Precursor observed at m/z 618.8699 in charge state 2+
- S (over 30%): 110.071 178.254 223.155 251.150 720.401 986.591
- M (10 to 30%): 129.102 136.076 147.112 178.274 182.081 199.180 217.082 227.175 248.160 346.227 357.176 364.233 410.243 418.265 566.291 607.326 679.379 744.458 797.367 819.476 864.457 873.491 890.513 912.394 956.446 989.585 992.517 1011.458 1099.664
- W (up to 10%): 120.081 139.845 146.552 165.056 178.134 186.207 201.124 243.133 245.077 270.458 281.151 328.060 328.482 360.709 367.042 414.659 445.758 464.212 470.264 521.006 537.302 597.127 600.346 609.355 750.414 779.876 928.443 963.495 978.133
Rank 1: HIIENIVAVTK [99%]
PTMs: none; Monoisotopic mass: 1235.7238 Da; Share of listed intensity explained: 62%; Cleavages seen: 10 of 10; From protein: Ribosomal L1 domain-containing protein 1 (RSL1D1, O76021); Taxon: Homo sapiens; Precursor neutral mass: 1235.725 Da; Stretches of unproven order: none
Fragment annotation:
- 223.155: a2
- 986.591: y9
- 251.150: b2
- 110.071: imm H
- 720.401: b6
- 248.160: y2
- 890.513: b8
- 873.491: y8
- 199.180: internal-II-CO
- 418.265: y4
- 1099.664: y10
- 346.227: b3-H2O
- 129.102: y1-H2O
- 147.112: y1
- 607.326: b5
- 819.476: b7
- 227.175: internal-II
- 410.243: b7^2
- 989.585: b9
- 357.176: internal-IEN
- 744.458: y7
- 364.233: b3
- 470.264: internal-IIEN
- 201.124: internal-VT
- 537.302: b10-NH3^2
- 360.709: b6^2
- 445.758: b8^2
- 243.133: internal-IE

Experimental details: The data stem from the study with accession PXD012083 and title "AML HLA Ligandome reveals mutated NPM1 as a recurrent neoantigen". Taxon: Homo sapiens. Sample conditions: clinical group: acute myeloid leukemia; extract: HLA-bound peptides (immunoprecipitation). There was no protease digestion in this experiment. Spectra were acquired by HCD fragmentation.